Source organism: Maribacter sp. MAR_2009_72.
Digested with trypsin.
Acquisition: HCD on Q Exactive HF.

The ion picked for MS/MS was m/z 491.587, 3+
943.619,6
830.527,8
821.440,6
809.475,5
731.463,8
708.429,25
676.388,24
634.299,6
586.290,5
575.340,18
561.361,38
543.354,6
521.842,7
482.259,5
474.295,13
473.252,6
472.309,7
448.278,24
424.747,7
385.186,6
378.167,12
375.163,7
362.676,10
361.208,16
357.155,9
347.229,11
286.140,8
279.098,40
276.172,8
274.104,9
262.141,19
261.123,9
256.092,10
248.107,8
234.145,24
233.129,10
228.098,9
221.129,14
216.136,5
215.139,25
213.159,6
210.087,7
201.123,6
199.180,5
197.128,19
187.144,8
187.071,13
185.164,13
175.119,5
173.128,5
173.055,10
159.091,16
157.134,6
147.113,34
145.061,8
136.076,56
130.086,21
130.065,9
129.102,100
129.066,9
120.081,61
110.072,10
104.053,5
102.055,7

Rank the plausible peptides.
FKGDWYTTLVDK
Chance of being right: 0.99

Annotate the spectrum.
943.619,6 unknown
830.527,8 unknown
821.440,6 y7-H2O
809.475,5 unknown
731.463,8 unknown
708.429,25 unknown
676.388,24 y6
634.299,6 b5
586.290,5 unknown
575.340,18 y5
561.361,38 unknown
543.354,6 unknown
521.842,7 unknown
482.259,5 unknown
474.295,13 y4
473.252,6 unknown
472.309,7 unknown
448.278,24 unknown
424.747,7 unknown
385.186,6 unknown
378.167,12 unknown
375.163,7 unknown
362.676,10 unknown
361.208,16 y3
357.155,9 unknown
347.229,11 unknown
286.140,8 unknown
279.098,40 unknown
276.172,8 b2
274.104,9 unknown
262.141,19 y2
261.123,9 unknown
256.092,10 unknown
248.107,8 unknown
234.145,24 unknown
233.129,10 unknown
228.098,9 unknown
221.129,14 unknown
216.136,5 unknown
215.139,25 unknown
213.159,6 unknown
210.087,7 unknown
201.123,6 unknown
199.180,5 unknown
197.128,19 unknown
187.144,8 unknown
187.071,13 unknown
185.164,13 unknown
175.119,5 unknown
173.128,5 unknown
173.055,10 unknown
159.091,16 immonium W
157.134,6 unknown
147.113,34 y1
145.061,8 unknown
136.076,56 immonium Y
130.086,21 y1-NH3
130.065,9 unknown
129.102,100 y1-H2O
129.066,9 unknown
120.081,61 immonium F
110.072,10 unknown
104.053,5 unknown
102.055,7 unknown

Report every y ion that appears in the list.
y1, y2, y3, y4, y5 and y6.

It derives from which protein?
Beta-barrel assembly machine subunit BamA (SAMN05192540_1820, A0A1H4N1U9, Maribacter dokdonensis), residues 690 to 701 (other genes whose proteins hold it: 2).